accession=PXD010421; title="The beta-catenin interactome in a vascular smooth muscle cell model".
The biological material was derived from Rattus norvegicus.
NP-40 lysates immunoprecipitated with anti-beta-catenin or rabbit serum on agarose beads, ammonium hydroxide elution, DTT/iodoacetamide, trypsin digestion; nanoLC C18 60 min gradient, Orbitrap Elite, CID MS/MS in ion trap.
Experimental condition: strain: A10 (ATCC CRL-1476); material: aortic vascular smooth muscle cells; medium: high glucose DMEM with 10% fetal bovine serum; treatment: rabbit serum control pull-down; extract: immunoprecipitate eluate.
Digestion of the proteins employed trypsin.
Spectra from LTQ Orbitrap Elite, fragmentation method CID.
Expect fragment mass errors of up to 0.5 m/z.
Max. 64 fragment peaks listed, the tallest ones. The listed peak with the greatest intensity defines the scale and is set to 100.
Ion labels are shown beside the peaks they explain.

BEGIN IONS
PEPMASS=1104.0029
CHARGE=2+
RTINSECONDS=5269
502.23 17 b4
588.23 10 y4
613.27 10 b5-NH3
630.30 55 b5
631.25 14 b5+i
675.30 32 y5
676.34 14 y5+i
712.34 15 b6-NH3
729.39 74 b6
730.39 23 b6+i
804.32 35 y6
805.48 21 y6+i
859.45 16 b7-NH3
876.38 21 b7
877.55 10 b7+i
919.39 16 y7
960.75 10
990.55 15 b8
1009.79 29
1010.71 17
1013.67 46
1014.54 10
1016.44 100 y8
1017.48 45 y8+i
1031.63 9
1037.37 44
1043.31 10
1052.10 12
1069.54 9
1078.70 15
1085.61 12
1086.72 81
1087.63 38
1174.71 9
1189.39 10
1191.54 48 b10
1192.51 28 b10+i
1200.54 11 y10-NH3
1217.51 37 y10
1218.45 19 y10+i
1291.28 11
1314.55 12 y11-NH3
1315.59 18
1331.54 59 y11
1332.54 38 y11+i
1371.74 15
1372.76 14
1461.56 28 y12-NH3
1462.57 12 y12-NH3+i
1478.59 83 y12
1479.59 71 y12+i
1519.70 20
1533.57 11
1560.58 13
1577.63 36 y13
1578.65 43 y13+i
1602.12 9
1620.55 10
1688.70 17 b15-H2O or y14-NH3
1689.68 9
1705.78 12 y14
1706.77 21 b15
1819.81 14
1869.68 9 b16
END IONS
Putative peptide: [Carbamidomethyl]-SPFLQVFNNSPDESSYYR, fair, 80%
Neutral mass: 2205.991 Da